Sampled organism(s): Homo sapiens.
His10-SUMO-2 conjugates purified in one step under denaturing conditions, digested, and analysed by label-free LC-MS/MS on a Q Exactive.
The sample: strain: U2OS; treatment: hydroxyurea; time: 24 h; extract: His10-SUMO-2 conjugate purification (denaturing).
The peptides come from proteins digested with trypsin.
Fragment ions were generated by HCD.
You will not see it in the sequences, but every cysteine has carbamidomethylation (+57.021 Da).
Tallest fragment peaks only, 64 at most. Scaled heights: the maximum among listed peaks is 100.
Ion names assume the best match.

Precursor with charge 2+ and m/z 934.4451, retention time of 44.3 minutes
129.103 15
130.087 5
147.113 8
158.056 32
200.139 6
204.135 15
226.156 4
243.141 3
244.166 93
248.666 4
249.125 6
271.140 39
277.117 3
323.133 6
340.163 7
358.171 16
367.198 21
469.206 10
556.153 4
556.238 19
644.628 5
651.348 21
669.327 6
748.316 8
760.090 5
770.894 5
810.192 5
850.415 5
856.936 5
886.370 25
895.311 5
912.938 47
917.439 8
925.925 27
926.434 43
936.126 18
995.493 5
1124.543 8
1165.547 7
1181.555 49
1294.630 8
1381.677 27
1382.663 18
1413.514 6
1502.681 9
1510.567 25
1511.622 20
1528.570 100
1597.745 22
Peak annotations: 147.113 = y1, 204.135 = y2, 367.198 = y3, 995.493 = y8, 1124.543 = y9, 1181.555 = y10, 1294.630 = y11, 1381.677 = y12, 1597.745 = y14, 158.056 = b1, 271.140 = b2, 358.171 = b3, 129.103 = y1-H2O, 130.087 = y1-NH3, 340.163 = b3-H2O, 469.206 = b4-H2O, 556.238 = b5-H2O, 669.327 = b6-H2O, 925.925 = precursor-NH3++, 926.434 = precursor-NH3++ iso1
Peptide: [Carbamyl]-NISESLGEQNRTEYGK
Certainty: high, 99%
Elemental formula: C76H122N24O31
Share of listed intensity explained: 44%
Bonds covered: 11 of 15
Source protein: DNA endonuclease RBBP8 (RBBP8, Q99708)
Species: Homo sapiens
Precursor neutral mass: 1866.876 Da